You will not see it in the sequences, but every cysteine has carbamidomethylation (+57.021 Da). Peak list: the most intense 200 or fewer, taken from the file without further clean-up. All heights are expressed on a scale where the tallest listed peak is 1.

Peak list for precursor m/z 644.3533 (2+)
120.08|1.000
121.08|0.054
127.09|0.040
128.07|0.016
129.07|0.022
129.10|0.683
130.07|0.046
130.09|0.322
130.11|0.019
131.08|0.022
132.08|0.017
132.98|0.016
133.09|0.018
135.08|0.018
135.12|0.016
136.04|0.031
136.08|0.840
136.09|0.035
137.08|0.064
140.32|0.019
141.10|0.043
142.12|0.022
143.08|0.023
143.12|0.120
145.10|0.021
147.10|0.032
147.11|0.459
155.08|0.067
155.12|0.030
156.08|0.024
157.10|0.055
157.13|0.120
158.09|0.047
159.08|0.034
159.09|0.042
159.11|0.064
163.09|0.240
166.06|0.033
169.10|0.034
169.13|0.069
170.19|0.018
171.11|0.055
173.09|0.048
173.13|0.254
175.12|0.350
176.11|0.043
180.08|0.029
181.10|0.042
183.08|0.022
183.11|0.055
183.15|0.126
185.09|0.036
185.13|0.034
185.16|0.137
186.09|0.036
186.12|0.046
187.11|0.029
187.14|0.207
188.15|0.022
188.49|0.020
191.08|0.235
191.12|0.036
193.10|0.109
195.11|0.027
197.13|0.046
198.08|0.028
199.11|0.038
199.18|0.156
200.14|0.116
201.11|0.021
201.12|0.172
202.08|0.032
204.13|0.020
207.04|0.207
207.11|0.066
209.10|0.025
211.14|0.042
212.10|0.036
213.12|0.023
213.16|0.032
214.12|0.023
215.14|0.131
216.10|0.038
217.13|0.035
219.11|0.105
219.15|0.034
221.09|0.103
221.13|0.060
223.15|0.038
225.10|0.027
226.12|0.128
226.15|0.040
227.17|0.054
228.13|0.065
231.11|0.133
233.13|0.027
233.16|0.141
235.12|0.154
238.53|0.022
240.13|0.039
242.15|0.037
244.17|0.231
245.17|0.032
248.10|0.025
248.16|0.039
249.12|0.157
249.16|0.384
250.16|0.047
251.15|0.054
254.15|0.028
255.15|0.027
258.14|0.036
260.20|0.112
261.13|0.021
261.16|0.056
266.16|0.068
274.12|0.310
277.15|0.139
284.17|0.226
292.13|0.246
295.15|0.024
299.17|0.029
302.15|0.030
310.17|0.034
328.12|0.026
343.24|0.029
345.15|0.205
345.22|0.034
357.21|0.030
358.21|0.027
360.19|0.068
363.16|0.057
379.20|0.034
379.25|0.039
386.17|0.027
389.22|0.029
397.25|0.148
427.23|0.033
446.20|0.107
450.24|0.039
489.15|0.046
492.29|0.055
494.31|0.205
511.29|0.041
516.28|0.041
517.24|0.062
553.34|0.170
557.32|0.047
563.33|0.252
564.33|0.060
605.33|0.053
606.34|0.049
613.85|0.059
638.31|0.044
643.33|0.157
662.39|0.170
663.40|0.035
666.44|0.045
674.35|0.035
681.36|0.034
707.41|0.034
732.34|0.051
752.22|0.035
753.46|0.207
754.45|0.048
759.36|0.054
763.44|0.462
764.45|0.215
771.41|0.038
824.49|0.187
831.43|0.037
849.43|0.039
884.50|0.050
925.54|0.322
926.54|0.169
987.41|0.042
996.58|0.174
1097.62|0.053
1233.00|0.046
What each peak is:
- 120.08: immonium F
- 121.08: immonium F 13C
- 129.10: y_1-H2O
- 130.09: y_1-NH3
- 130.11: y_1-H2O 13C
- 147.11: y_1
- 163.09: a_1
- 191.08: b_1
- 240.13: SLG-H2O internal
- 258.14: SLG internal
- 266.16: y_2-H2O
- 274.12: b_2-H2O
- 284.17: y_2
- 292.13: b_2
- 345.15: b_3-H2O
- 357.21: SLGV internal
- 363.16: b_3
- 379.25: y_3-H2O
- 397.25: y_3
- 446.20: b_4-H2O
- 517.24: b_5-H2O
- 553.34: y_5
- 666.44: y_6
- 753.46: y_7
- 824.49: y_8
- 925.54: y_9
- 926.54: y_9 13C
- 996.58: y_10
- 1097.62: y_11
Candidate: (carb)-FTATASLGVIHK
Certainty: 99%
Mods: carbamylation on the N-terminus
Chemical formula: C58H94N16O17
Calculated monoisotopic mass: 1286.6983 Da
Precursor mass error: -4.8 ppm
Share of listed intensity explained: 36%
Cleavages seen: 10 of 11
From protein: 26S proteasome non-ATPase regulatory subunit 1 (PSMD1, Q99460)
Position in protein: 402-413
Taxon: Homo sapiens
Observed mass: 1286.692 Da
Residues the ladder does not order: G8-V9

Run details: The sample was sourced from Homo sapiens. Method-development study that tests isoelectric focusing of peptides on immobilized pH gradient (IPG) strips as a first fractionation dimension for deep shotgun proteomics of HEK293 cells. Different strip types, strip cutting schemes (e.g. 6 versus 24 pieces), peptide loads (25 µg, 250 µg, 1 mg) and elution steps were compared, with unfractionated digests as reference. Conditions of this sample: run type: fraction series; strain: HEK293; material: cells; dose: 1 mg peptide; fraction: 06. Digestion of the proteins employed trypsin. Fragmentation technique: HCD.